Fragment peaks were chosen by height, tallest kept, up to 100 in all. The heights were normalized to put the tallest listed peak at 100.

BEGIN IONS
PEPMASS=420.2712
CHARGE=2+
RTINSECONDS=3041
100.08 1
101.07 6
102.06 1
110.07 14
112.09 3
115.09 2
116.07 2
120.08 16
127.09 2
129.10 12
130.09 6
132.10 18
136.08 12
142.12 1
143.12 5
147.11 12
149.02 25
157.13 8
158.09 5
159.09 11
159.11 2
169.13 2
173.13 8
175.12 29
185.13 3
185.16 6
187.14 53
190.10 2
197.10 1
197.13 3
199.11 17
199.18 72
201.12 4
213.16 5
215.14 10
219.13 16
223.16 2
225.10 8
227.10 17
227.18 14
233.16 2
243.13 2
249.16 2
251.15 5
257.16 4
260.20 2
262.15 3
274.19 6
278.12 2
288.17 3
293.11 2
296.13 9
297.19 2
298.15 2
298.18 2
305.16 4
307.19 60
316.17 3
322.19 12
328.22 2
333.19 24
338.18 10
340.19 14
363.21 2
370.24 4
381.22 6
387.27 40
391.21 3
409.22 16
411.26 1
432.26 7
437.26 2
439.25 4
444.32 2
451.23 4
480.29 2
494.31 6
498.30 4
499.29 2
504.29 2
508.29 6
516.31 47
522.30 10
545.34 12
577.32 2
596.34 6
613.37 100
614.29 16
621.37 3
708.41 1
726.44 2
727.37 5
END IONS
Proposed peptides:
- LLPELVR: 95%
PTMs: none | Bond coverage: 6 of 6
Annotation:
y5 613.37
a2 199.18
y5++ 307.19
y4 516.31
y3 387.27
y1 175.12
int(PE) 227.10
int(PE-CO) 199.11
int(LPE) 340.19
b2 227.18
int(EL-CO) 215.14
y5-NH3 596.34
int(LV-CO) 185.16
y2 274.19
y1-NH3 158.09
int(LV) 213.16
y4-H2O 498.30
y2-NH3 257.16
y3-NH3 370.24
int(PELV) 439.25
immonium R-NH3 112.09
y5-H2O++ 298.18
int(EL) 243.13
y6 726.44
immonium E 102.06
parent-H2O++ 411.26

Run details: Taxon: Drosophila melanogaster. Proteins were digested with trypsin. Spectra were acquired by HCD fragmentation; the instrument was Q Exactive.